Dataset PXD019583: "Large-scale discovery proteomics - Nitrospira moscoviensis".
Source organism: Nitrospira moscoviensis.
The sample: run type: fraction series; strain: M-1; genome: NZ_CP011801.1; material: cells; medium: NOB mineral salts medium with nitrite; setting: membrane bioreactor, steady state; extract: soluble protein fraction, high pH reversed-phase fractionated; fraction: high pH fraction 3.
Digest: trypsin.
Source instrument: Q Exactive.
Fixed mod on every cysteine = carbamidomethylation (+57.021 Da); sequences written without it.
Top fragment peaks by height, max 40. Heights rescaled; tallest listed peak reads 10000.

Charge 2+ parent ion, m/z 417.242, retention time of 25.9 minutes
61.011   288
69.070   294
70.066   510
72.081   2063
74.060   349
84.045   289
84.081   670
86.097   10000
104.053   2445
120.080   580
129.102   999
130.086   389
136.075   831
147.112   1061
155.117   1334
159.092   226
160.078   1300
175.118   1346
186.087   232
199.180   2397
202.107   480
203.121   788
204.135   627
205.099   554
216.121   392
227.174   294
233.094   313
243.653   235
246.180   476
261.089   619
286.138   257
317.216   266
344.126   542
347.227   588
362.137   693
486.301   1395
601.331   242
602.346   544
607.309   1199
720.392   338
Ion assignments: immonium L/I (86.097) | immonium M (104.053) | a2 (199.180) | immonium V (72.081) | y5 (607.309) | y1 (147.112) | y1-H2O (129.102) | int MET (362.137) | immonium K-NH3 (84.081) | int ME (261.089) | y3 (347.227) | int MET-H2O (344.126) | y2 (246.180) | y1-NH3 (130.086) | immonium T (74.060) | y6 (720.392) | int ME-CO (233.094) | b2 (227.174) | immonium E-H2O (84.045)
Peptide: IIMETVK
Probability: 99%
Elemental formula: C37H68N8O11S
Monoisotopic mass: 832.4728 Da
Bonds covered: 5 of 6
Taxon: Nitrospira moscoviensis